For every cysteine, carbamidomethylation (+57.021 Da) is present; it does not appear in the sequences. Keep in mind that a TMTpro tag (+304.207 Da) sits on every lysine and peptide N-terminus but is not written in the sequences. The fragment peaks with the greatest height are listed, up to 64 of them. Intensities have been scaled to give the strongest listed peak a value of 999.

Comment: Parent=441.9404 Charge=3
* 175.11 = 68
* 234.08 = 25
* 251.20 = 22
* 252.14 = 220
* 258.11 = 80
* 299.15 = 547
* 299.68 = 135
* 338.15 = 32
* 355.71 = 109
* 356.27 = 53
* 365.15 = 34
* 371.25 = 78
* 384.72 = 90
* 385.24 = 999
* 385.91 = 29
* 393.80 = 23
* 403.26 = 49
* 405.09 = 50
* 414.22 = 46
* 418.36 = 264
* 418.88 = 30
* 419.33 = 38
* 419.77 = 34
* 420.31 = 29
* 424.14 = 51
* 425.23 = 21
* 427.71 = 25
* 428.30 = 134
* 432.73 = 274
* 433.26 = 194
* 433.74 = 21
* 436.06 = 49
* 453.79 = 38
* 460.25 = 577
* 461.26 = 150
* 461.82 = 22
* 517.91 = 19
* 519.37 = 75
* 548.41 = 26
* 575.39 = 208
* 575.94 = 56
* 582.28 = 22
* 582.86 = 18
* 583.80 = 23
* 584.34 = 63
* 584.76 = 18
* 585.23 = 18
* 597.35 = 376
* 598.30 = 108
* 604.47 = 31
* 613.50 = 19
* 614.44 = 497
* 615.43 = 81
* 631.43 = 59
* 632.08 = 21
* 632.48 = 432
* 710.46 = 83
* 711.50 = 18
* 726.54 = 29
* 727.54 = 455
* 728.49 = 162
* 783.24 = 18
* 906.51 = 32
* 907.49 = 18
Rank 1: LPVLHGIDR 0.80; alternatively IPVLHGIDR 0.15
Peak labels (best match):
* 385.24 = y3-H2O
* 460.25 = y4
* 299.15 = y5++
* 614.44 = b3
* 727.54 = b4
* 597.35 = y5
* 432.73 = b5++
* 418.36 = b1
* 575.39 = b8++
* 728.49 = b4 M+1
* 355.71 = y6++
* 598.30 = y5 M+1
* 710.46 = y6
* 615.43 = b3 M+1
* 175.11 = y1
* 403.26 = y3
* 453.79 = y8++
* 906.51 = y8
* 907.49 = y8 M+1
* 711.50 = y6 M+1

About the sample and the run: The biological source of the sample is Streptomyces formicae. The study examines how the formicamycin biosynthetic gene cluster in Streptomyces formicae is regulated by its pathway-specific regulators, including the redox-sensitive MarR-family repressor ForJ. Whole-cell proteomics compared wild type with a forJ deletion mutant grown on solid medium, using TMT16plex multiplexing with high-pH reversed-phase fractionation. Recorded for this sample: material: whole-cell biomass; medium: SFM agar; time: 5 days growth. Cleavage enzyme: trypsin. The mass spectrometer used was Orbitrap Eclipse, with CID as the fragmentation method. Fragment tolerance: 0.5 m/z.